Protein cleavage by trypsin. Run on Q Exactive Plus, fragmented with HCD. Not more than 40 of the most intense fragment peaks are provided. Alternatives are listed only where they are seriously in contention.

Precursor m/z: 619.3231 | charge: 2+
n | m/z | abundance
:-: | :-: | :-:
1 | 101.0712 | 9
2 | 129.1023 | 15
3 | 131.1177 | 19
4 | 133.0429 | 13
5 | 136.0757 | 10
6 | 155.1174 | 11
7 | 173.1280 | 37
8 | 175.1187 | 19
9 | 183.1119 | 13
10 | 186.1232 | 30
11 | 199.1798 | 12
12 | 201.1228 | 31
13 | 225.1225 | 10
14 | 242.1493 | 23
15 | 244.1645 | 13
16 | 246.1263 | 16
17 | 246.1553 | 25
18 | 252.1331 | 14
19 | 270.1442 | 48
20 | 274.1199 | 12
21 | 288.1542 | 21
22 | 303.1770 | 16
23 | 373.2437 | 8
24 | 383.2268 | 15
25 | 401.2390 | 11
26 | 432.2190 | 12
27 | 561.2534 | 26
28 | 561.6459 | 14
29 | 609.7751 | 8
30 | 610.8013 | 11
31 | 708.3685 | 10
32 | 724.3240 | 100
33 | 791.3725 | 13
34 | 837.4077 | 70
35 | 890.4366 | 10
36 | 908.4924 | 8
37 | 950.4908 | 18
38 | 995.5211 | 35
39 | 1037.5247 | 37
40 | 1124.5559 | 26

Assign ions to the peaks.
175.1187: y_1 +R
303.1770: y_2 +Q
432.2190: y_3 +E
724.3240: y_5 +YE
837.4077: y_6 +L
950.4908: y_7 +L
1037.5247: y_8 +S
1124.5559: y_9 +S
201.1228: b_2 +LS
288.1542: b_3 +S
401.2390: b_4 +L
183.1119: b_2-H2O
270.1442: b_3-H2O
383.2268: b_4-H2O
173.1280: a_2
373.2437: a_4
101.0712: immonium Q
136.0757: immonium Y

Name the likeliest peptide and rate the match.
LSSLLYEEQR
ID confidence: 99%

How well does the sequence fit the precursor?
The deviation from the calculated m/z of 619.3248 is -2.7 ppm.